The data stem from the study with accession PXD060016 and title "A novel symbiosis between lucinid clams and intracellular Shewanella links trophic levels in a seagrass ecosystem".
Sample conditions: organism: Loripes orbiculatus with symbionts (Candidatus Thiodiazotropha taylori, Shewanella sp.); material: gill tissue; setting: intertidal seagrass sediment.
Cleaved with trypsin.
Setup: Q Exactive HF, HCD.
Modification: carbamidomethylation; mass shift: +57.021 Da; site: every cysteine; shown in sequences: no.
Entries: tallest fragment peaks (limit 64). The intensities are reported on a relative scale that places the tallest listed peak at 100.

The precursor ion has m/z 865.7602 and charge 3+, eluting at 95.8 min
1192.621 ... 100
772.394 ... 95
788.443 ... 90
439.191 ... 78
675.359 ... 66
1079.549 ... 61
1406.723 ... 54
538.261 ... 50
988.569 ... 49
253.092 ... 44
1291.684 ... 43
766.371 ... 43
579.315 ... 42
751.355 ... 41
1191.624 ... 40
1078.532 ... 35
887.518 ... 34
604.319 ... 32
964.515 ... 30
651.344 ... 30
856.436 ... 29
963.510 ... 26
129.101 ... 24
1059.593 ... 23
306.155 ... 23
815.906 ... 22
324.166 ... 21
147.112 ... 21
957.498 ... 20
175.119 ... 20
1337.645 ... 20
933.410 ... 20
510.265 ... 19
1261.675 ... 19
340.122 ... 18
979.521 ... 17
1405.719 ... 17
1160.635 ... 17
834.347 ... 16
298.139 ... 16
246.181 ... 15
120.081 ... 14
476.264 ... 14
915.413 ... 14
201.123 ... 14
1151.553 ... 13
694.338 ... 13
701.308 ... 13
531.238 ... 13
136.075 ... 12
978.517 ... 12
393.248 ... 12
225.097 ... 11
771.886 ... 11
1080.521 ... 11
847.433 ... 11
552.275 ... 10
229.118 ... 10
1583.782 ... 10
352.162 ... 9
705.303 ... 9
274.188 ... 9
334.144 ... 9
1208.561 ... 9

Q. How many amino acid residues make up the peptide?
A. A total of 26 residues.

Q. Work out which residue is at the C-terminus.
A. That is arginine (R).

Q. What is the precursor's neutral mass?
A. 2594.259 Da [(m/z − 1.00728) × 3].

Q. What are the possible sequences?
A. EVSSQTSDVAGDGTTTATVLAQAMVR
Match confidence: 0.99

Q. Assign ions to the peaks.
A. 175.12 -> y1 | 201.12 -> a2 | 229.12 -> b2 | 274.19 -> y2 | 298.14 -> b3-H2O | 476.26 -> y4 | 531.24 -> b5 | 604.32 -> y5 | 675.36 -> y6 | 701.31 -> b7-H2O | 788.44 -> y7 | 834.35 -> b8 | 887.52 -> y8 | 915.41 -> b9-H2O | 933.41 -> b9 | 988.57 -> y9 | 1059.59 -> y10 | 1160.64 -> y11 | 1261.68 -> y12